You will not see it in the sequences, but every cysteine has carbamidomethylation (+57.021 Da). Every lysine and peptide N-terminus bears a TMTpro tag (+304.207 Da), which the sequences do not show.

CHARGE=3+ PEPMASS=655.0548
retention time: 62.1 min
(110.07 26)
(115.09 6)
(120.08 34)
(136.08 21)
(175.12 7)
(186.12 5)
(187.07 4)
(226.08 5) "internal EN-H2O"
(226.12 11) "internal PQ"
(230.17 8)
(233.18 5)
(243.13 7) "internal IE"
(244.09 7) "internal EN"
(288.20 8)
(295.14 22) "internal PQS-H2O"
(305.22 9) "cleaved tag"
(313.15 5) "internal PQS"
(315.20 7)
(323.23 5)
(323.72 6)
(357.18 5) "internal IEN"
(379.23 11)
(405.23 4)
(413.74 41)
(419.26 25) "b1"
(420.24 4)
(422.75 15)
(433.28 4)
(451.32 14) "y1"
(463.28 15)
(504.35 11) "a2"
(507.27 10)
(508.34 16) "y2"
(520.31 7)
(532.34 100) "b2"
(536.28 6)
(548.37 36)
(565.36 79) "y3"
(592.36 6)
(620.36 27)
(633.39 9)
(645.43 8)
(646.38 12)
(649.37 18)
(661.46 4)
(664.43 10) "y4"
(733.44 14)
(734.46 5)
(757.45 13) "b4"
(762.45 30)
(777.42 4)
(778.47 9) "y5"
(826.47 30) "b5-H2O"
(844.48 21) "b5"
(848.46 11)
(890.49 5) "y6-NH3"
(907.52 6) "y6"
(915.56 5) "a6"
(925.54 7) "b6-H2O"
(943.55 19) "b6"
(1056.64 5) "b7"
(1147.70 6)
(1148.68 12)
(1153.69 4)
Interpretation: NLPQSVIENVGGK
How sure: 0.99
Modified residues: only the fixed ones
Elemental formula: C74[13C]14H149N19[15N]4O26
Calculated mass: 1962.1395 Da
Precursor error: +1.6 ppm
Intensity explained: 49%
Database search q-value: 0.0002
Source protein: Poly(A) polymerase alpha (PAPOLA, P51003)
Neutral mass: 1962.143 Da
Order not shown by the fragments: P3-Q4

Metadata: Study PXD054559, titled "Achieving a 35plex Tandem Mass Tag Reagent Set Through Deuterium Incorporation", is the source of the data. The sample is from Homo sapiens. Experimental condition: material: cells. Proteins were proteolysed with trypsin. Fragmentation type: HCD.